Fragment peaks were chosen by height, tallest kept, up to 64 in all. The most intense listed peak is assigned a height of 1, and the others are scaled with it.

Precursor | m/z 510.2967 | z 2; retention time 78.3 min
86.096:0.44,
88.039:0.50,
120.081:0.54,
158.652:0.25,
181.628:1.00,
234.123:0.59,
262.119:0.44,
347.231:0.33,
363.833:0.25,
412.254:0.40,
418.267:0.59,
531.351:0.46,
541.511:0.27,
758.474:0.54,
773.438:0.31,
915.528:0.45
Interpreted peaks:
- Imm-L/I, 86.096
- Imm-F, 120.081
- a(2), 234.123
- b(2), 262.119
- y(3), 347.231
- internal-NLIA, 412.254
- y(4), 418.267
- y(5), 531.351
- y(7), 758.474
Peptide: NFNLIAISK, probability 99%
Modified residues: none | Molecular formula: C47H78N12O13 | Calculated monoisotopic mass: 1018.5811 Da | Intensity explained: 59% | Precursor neutral mass: 1018.579 Da | Order taken from the database: N1-F2, N3-L4, I7-K9

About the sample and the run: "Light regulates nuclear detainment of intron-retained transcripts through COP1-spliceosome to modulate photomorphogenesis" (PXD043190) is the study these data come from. The sample under study is from Arabidopsis thaliana. Sample conditions: genotype: DCS2 overexpression (YFP tag); treatment: immunoprecipitation bait DCS2 (YFP tag). Proteins were proteolysed with trypsin. The peptide ions were fragmented by HCD; the mass spectrometer was Orbitrap Fusion.